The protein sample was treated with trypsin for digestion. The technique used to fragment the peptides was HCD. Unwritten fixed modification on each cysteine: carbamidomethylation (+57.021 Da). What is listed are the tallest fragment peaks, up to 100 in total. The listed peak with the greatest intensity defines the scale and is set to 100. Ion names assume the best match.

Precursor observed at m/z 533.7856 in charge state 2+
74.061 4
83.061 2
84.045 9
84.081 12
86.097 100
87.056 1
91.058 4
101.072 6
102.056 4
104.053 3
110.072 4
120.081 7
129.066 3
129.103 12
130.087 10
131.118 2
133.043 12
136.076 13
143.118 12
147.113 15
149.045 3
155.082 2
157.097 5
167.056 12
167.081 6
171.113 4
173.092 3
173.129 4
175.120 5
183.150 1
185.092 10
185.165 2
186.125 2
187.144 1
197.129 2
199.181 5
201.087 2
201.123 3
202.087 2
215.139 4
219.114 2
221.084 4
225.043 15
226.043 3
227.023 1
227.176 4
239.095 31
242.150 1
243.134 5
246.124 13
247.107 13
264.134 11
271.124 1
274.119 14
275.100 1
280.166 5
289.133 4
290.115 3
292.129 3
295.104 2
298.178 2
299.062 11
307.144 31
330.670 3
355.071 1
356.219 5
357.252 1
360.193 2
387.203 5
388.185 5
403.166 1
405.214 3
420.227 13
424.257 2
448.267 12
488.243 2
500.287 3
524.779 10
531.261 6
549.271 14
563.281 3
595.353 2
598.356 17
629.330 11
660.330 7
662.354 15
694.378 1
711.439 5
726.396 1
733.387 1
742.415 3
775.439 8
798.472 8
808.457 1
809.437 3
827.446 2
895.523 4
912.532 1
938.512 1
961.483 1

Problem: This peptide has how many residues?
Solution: 8 residues long.

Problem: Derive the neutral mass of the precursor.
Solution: Using (m/z − 1.00728) × 2, the mass is 1065.557 Da.

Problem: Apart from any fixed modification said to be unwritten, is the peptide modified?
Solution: Nope.

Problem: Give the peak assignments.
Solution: imm. E-H2O (84.045) | imm. K-NH3 (84.081) | imm. L/I (86.097) | a1 (101.072) | imm. E (102.056) | y1-H2O (129.103) | y1-NH3 (130.087) | imm. C(cam) (133.043) | imm. Y (136.076) | y1 (147.113) | int LL-CO (199.181) | int LE-CO (215.139) | int LL (227.176) | int LE (243.134) | a2 (264.134) | b2-H2O (274.119) | b2-NH3 (275.100) | y2-H2O (289.133) | y2-NH3 (290.115) | b2 (292.129) | y2 (307.144) | int LLE (356.219) | b3-H2O (387.203) | b3-NH3 (388.185) | int EIC (403.166) | b3 (405.214) | y3 (420.227) | b4-H2O (500.287) | prec-H2O^2 (524.779) | y4-H2O (531.261) | y4 (549.271) | b5-H2O (629.330) | y5 (662.354) | b6-H2O (742.415) | y6 (775.439)

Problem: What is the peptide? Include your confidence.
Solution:
- QYLLEICK (prob. 99%)
Further peaks fit a co-eluting peptide: GIPSLPSGPIK (2+), giving b2 (171.113) | y3 (357.252) | y6 (598.356) | y7 (711.439) | y8 (798.472) | y9 (895.523)